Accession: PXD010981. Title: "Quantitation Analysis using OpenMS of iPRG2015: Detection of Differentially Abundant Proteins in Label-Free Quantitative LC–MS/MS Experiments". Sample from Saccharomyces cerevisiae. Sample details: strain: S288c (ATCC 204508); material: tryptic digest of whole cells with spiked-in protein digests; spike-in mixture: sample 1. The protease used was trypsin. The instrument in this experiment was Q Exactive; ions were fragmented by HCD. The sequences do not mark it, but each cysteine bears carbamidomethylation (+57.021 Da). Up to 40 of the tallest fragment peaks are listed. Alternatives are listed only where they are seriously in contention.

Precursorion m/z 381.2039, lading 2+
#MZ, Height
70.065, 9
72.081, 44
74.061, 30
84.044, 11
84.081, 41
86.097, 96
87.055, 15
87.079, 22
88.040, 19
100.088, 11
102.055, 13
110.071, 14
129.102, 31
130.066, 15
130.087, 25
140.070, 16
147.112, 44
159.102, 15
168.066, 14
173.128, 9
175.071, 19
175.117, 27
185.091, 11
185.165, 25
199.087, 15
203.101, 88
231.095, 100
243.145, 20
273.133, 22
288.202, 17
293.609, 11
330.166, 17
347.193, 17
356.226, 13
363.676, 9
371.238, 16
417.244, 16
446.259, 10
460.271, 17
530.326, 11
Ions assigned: y1 (147.112), y4 (446.259), y1-H2O (129.102), y1-NH3 (130.087), a1 (88.040), a2 (175.071), internal SLE (330.166), imm E-H2O (84.044), imm K-NH3 (84.081), imm L/I (86.097), imm E (102.055)
What it could be:
* DSLEGLK, high
PTMs: none; Monoisotopic mass: 760.3967 Da; Matched intensity: 33%; Cleavages seen: 2 of 6; Observed mass: 760.393 Da